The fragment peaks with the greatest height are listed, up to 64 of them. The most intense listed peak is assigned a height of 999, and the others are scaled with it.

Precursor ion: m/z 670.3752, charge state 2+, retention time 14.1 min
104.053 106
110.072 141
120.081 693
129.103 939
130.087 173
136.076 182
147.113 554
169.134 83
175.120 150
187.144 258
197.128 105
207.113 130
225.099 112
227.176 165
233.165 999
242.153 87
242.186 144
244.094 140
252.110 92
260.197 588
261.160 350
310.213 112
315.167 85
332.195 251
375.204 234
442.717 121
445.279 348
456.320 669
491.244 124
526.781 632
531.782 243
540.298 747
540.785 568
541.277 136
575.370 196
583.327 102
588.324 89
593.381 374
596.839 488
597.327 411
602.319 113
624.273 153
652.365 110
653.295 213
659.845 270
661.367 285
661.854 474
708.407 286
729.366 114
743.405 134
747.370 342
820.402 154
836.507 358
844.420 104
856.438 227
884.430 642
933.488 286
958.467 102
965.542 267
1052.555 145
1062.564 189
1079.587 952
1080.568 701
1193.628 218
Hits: {"FLNEKDHPVLK": "99%"}
Elemental formula: C62H98N16O17; Share of listed intensity explained: 69%; Backbone bonds with an ion: 10 of 10; Source protein: Acetyl-CoA decarbonylase/synthase complex subunit beta (cdhB, Q6LYK8); Protein positions: 387-397; Neutral mass: 1338.736 Da; Residues the ladder does not order: none
Matched peaks: y1 = 147.11, y2 = 260.20, y4 = 456.32, y5 = 593.38, y6 = 708.41, y7 = 836.51, y8 = 965.54, y9 = 1079.59, y9++ = 540.30, y10++ = 596.84, b2 = 261.16, b3 = 375.20, b6 = 747.37, b7 = 884.43, b7++ = 442.72, b8++ = 491.24, b9++ = 540.79, b10 = 1193.63, b10++ = 597.33, y1-H2O = 129.10, y1-NH3 = 130.09, y2-H2O = 242.19, y9-NH3 = 1062.56, b6-H2O = 729.37, a2 = 233.17, a7 = 856.44, p-H2O++ = 661.37, p-NH3++ = 661.85, internal PV-CO = 169.13, internal PV = 197.13, internal NE = 244.09, internal PVL = 310.21, immonium H = 110.07, immonium F = 120.08

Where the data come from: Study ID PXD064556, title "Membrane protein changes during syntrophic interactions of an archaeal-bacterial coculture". Organisms in this study: Nitratidesulfovibrio vulgaris str. Hildenborough and Methanococcus maripaludis S2. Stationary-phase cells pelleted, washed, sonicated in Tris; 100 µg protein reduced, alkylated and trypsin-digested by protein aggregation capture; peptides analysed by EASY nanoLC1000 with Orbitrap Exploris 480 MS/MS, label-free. Digestion enzyme: trypsin. Mass spectrometer: Orbitrap Exploris 480. Fragmentation method: HCD.